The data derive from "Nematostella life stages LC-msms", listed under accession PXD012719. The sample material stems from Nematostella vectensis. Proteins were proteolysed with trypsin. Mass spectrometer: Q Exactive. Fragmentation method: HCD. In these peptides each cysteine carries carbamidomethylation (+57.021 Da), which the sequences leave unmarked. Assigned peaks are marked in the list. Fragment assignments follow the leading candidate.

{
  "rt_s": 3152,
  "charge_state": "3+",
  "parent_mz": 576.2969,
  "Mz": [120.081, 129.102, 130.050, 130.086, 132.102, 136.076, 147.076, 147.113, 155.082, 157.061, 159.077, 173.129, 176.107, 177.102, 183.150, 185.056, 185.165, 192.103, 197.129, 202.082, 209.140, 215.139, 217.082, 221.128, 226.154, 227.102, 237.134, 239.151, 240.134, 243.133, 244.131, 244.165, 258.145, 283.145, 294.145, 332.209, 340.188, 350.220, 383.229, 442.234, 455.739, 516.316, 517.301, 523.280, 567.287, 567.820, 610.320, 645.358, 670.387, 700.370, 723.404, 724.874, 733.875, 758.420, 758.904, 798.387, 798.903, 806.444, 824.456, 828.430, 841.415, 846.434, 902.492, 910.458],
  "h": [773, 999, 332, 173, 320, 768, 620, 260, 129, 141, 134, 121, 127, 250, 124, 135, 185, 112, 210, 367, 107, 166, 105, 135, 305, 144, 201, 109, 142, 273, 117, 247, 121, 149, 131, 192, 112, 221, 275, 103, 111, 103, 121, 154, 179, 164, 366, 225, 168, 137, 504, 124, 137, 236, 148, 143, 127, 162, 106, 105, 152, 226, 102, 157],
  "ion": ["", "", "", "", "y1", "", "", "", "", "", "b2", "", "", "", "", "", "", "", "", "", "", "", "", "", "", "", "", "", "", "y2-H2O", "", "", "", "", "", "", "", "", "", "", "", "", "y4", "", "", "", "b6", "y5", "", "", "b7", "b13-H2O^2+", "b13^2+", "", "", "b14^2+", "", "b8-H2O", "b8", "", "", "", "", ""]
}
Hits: {"TGPKPELTEEQKQEI": "99%"}
Molecular formula: C74H123N19O28; Monoisotopic mass: 1725.8785 Da; Mass error: -5.6 ppm; Share of listed intensity explained: 19%; Protein's organism: Nematostella vectensis; Neutral mass: 1725.869 Da; Residues the ladder does not order: T1-G2, P3-E6, K12-Q13